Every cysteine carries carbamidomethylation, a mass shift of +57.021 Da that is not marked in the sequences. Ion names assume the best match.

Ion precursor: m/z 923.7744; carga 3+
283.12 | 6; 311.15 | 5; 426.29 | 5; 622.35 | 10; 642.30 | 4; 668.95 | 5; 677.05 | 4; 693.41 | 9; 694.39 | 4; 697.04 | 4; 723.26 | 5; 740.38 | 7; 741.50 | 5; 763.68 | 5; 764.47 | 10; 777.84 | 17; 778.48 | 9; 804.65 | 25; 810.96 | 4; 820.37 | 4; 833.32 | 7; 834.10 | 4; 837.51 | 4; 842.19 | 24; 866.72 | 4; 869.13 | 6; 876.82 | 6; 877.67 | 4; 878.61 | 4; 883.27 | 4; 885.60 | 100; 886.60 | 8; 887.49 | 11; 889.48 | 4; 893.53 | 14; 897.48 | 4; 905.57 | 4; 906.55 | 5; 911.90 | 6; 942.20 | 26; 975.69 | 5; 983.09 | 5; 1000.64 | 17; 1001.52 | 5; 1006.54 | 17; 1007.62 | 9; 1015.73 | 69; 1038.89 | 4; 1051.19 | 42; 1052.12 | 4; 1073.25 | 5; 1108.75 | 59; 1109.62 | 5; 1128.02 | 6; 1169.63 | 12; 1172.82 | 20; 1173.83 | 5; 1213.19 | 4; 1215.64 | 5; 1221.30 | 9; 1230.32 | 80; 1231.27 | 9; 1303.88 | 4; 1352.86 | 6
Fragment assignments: a2+ = 283.12; b2+ = 311.15; b3+ = 426.29; y6+ = 622.35; y7+ = 693.41; y7+ iso1 = 694.39; b6+ = 740.38; y8+ = 764.47; y15++ = 777.84; y16++ = 842.19; y17++ = 885.60; b7+ = 887.49; y9+ = 893.53; y18++ = 942.20; b8+ = 1000.64; b8+ iso1 = 1001.52; y10+ = 1006.54; y10+ iso1 = 1007.62; y19++ = 1015.73; y20++ = 1051.19; y21++ = 1108.75; y11+ = 1169.63; y22++ = 1172.82; b10+ = 1215.64; y23-H2O++ = 1221.30; y23++ = 1230.32; y24++ = 1303.88
Ranked matches:
* YFDQDAFLSQSGQLYLEAAAMAHGK(+8) (high, 99%)
Modified residues: a heavy SILAC label on K25
Elemental formula: C118[13C]6H181N29[15N]2O39S
Explained intensity: 74%
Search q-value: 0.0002
From protein: Asparagine--tRNA ligase (asnS, A6QH05)
Taxon: Staphylococcus aureus
Observed mass: 2768.301 Da

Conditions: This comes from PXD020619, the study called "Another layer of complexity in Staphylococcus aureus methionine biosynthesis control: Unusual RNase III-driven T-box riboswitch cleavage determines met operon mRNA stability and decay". The sample analysed here came from Staphylococcus aureus subsp. aureus str. Newman. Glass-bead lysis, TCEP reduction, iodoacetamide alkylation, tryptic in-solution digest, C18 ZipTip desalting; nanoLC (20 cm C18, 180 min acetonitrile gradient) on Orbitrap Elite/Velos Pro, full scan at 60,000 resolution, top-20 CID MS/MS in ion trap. Enzyme: trypsin. Peptides were fragmented with CID. MS2 resolution: low (0.5 m/z tolerance).